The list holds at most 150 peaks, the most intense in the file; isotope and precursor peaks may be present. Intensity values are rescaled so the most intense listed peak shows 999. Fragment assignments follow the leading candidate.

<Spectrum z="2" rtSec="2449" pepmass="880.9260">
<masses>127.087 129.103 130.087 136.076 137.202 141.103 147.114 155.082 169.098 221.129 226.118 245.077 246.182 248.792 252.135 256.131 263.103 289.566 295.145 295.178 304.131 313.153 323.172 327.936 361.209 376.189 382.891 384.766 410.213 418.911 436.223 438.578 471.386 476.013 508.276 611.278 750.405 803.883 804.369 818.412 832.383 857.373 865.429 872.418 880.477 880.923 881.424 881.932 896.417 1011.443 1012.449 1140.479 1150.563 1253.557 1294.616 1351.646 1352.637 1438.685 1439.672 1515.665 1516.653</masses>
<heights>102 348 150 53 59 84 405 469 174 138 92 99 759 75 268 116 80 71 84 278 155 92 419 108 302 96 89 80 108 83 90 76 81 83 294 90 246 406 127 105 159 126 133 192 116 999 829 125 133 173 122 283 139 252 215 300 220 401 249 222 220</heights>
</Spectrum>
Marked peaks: [(147.114, "y1+"), (246.182, "y2+"), (361.209, "y3+"), (508.276, "y4+"), (750.405, "y6+"), (865.429, "y7+"), (1150.563, "y10+"), (1294.616, "y12+"), (1351.646, "y13+"), (1438.685, "y14+"), (803.883, "y16++"), (155.082, "b2+"), (252.135, "b3+"), (323.172, "b4+"), (611.278, "b8+"), (896.417, "b11+"), (1011.443, "b12+"), (1140.479, "b13+"), (1253.557, "b14+"), (1515.665, "b16+"), (129.103, "y1-H2O+"), (130.087, "y1-NH3+"), (127.087, "a2+"), (295.178, "a4+"), (872.418, "prec-NH3++"), (880.923, "prec++"), (141.103, "int(PA-CO)"), (169.098, "int(PA)"), (226.118, "int(GPA)"), (245.077, "int(DE)"), (256.131, "int(PAS)"), (263.103, "int(FD)"), (313.153, "int(GPAS)"), (376.189, "int(LFD)"), (881.424, "prec++ iso1"), (881.932, "prec++ iso2"), (1012.449, "b12+ iso1"), (1352.637, "y13+ iso1")]
Interpretation: PGPASGGSGEVDELFDVK 0.99
PTMs: none
Theoretical neutral mass: 1759.8265 Da
Intensity explained: 80%
Bonds covered: 13 of 17
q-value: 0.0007
From protein: Coatomer subunit epsilon (COPE, O14579)
Position in protein: 6-23
Species: Homo sapiens
Precursor neutral mass: 1759.837 Da
Specificity: one end was not made by the enzyme
Order not fixed by the main ion series: P1-G2, G7-S8, G9-V11

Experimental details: The sample is from Homo sapiens. The sample: material: primary hepatic stellate cells; treatment: recombinant His-tagged TSG-6; time: 2 h; extract: anti-His tag co-immunoprecipitation. The proteins were cleaved with trypsin. Fragmentation: HCD; instrument: Orbitrap Fusion.